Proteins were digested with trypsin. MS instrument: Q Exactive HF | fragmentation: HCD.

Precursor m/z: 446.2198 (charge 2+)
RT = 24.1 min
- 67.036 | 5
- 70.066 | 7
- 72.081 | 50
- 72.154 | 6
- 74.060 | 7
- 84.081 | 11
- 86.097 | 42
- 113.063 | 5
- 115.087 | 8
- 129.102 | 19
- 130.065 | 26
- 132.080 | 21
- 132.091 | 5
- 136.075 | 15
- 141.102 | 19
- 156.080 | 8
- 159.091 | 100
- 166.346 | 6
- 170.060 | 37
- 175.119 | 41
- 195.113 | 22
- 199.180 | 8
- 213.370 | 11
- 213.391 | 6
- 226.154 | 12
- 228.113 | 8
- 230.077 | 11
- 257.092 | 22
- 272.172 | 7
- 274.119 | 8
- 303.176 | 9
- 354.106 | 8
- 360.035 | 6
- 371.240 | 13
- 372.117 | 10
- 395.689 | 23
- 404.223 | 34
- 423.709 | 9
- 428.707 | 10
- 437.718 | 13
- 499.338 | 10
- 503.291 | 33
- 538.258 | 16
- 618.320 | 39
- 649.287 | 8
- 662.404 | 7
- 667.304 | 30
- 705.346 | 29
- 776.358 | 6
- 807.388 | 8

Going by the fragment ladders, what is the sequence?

The precursor ion (m/z 446.2198, charge 2+) has a neutral mass of 890.425 Da.

The y-ion series, read from the C-terminus, with a start of 19.018 (water plus a proton):
y1 175.119: +156.101 = R
y2 303.176: +128.057 = Q
y3 404.223: +101.047 = T
y4 503.291: +99.068 = V
y5 618.320: +115.029 = D
y6 705.346: +87.026 = S
Subtract the last y ion from the whole peptide (MH+): 186.09 = W

Peptide: WSDVTQR | calculated mass: 890.425 Da.

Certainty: 0.99
Fragment annotation: 175.119 = y1 +R | 303.176 = y2 +Q | 404.223 = y3 +T | 503.291 = y4 +V | 618.320 = y5 +D | 705.346 = y6 +S | 274.119 = b2 +WS | 72.081 = imm(V) | 74.060 = imm(T) | 159.091 = imm(W)